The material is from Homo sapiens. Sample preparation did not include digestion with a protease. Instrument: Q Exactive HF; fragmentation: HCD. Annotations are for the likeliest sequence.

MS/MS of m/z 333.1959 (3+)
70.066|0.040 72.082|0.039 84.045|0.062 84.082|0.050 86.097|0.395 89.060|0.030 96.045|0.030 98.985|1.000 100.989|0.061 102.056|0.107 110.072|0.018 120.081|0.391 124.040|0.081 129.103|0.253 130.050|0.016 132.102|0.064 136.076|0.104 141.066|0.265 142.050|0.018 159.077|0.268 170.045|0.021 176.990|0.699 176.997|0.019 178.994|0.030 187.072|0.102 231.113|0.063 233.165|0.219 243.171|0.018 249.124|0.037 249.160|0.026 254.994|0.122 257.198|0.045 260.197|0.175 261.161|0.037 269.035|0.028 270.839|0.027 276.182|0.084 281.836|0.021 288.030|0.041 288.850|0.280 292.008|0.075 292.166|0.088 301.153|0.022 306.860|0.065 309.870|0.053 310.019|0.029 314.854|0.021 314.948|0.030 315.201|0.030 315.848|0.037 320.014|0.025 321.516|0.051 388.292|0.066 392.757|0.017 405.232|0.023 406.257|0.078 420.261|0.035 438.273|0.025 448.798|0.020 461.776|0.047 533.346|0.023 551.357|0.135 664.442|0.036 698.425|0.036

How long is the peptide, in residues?
The peptide has 8 residues.

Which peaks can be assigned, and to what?
- y1, 132.102
- y2, 260.197
- y3, 388.292
- y4, 551.357
- y4^2, 276.182
- y5, 664.442
- y6^2, 406.257
- b2, 187.072
- y2-NH3, 243.171
- y4-H2O, 533.346
- y7-H2O^2, 461.776
- a2, 159.077
- int(YKK), 420.261
- imm(E-H2O), 84.045
- imm(K-NH3), 84.082
- imm(L/I), 86.097
- imm(E), 102.056
- imm(F), 120.081
- imm(Y), 136.076

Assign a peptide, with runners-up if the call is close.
{"GEFLYKKL": 0.99}

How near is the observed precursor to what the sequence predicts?
Error +1.5 ppm vs. calculated m/z 333.1954.

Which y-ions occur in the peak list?
y1, y2, y3, y4, y5 and y6.

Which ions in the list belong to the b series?
b2.